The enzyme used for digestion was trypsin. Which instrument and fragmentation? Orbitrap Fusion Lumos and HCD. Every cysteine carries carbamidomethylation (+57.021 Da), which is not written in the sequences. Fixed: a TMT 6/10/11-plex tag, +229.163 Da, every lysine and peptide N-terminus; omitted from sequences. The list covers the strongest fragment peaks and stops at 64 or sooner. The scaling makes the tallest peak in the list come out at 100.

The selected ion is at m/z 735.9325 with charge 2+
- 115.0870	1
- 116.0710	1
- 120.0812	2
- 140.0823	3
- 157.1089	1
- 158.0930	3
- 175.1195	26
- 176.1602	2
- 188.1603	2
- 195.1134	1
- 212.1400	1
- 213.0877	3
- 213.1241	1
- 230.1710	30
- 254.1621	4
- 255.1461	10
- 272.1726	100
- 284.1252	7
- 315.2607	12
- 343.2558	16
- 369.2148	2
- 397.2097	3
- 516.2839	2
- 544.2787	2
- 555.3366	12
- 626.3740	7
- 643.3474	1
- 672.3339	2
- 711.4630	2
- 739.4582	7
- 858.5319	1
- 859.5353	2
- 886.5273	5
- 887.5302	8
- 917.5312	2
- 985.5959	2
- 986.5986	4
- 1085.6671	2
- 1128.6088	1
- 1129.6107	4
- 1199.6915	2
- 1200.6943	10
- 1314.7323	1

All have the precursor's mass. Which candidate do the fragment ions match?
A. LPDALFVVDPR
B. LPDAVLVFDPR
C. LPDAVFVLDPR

Option A. b and y ions that find a matching peak: 11 for A, 8 for B and 8 for C.

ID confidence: 99%
Fragment matches:
| m/z | ion |
|---|---|
| 175.1195 | y1+ |
| 272.1726 | y2+ |
| 516.2839 | y9++ |
| 1128.6088 | y10+ |
| 343.2558 | b1+ |
| 555.3366 | b3+ |
| 626.3740 | b4+ |
| 739.4582 | b5+ |
| 886.5273 | b6+ |
| 985.5959 | b7+ |
| 1199.6915 | b9+ |
| 157.1089 | y1-H2O+ |
| 158.0930 | y1-NH3+ |
| 254.1621 | y2-H2O+ |
| 255.1461 | y2-NH3+ |
| 315.2607 | a1+ |
| 711.4630 | a5+ |
| 858.5319 | a6+ |
| 213.0877 | internal-PD |
| 284.1252 | internal-PDA |
| 397.2097 | internal-PDAL |
| 544.2787 | internal-PDALF |
| 643.3474 | internal-PDALFV |
| 120.0812 | immonium F |
| 230.1710 | cleaved tag |